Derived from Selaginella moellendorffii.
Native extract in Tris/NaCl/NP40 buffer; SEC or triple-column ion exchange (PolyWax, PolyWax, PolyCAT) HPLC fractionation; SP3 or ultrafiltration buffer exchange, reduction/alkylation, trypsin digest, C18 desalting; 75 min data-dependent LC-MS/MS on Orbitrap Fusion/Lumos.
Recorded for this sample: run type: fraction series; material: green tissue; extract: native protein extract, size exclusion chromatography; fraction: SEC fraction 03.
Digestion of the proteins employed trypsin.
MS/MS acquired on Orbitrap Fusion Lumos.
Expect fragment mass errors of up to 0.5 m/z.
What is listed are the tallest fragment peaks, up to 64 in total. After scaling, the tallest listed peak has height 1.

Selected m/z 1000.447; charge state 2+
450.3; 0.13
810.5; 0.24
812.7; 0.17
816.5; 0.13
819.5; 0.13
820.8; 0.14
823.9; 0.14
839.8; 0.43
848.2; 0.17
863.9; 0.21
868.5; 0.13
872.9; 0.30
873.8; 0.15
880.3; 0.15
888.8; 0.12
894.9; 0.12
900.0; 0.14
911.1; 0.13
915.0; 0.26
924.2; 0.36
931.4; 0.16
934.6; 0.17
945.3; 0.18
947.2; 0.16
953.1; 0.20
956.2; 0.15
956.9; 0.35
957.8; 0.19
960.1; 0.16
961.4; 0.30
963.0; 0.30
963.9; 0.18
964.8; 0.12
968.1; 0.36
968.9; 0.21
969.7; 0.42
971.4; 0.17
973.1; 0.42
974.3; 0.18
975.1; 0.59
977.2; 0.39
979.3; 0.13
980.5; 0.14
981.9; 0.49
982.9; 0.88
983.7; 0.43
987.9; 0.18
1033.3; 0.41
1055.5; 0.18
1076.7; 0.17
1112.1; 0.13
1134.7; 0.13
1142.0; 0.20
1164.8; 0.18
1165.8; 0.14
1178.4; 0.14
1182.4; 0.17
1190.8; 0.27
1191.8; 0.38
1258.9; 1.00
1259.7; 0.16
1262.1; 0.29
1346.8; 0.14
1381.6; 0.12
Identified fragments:
- y4, 450.3
- y8, 819.5
- y11, 1076.7
- y13, 1190.8
- b7, 810.5
Plausible peptides: {"EM[Oxidation]FDEAAGGGTVINAAGM[Oxidation]AR": "fairly high, 90%"}
Modifications: oxidation on M2 and oxidation on M18; Calculated mass: 1998.8775 Da; Cleavages seen: 4 of 19; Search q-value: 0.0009; Observed mass: 1998.879 Da